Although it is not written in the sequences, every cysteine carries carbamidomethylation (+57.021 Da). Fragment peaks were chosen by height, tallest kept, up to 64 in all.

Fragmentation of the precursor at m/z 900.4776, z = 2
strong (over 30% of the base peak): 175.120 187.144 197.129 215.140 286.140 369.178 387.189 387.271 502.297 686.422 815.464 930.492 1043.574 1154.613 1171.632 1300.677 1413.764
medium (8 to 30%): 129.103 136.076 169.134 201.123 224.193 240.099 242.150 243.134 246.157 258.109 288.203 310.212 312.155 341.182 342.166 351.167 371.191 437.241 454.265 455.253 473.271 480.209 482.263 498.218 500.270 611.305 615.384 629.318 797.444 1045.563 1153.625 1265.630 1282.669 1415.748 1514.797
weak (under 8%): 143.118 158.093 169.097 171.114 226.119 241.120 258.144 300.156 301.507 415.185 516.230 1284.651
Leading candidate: GDLTLEQLDEALDVLR
Estimated confidence: high
Chemical formula: C77H130N20O29
Intensity explained: 80%
Bonds covered: 13 of 15
Precursor neutral mass: 1798.941 Da
Stretches of unproven order: G1-L3
Interpreted peaks:
175.120 y(1)
288.203 y(2)
387.271 y(3)
502.297 y(4)
615.384 y(5)
686.422 y(6)
815.464 y(7)
930.492 y(8)
1043.574 y(9)
1171.632 y(10)
1300.677 y(11)
1413.764 y(12)
1514.797 y(13)
286.140 b(3)
387.189 b(4)
500.270 b(5)
629.318 b(6)
158.093 y(1)-17
797.444 y(7)-18
1153.625 y(10)-18
1154.613 y(10)-17
1282.669 y(11)-18
369.178 b(4)-18
482.263 b(5)-18
611.305 b(6)-18
258.144 a(3)
187.144 LT-28 internal
197.129 LT-18 internal
215.140 LT internal
240.099 EQ-18 internal
242.150 QL internal
243.134 LE internal
258.109 EQ internal
300.156 ALD internal
371.191 LEQ internal

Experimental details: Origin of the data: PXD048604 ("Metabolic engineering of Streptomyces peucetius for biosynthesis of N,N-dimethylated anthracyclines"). The specimen is from Streptomyces peucetius subsp. caesius. Protease: trypsin. Instrument: Q Exactive HF (fragmentation by HCD).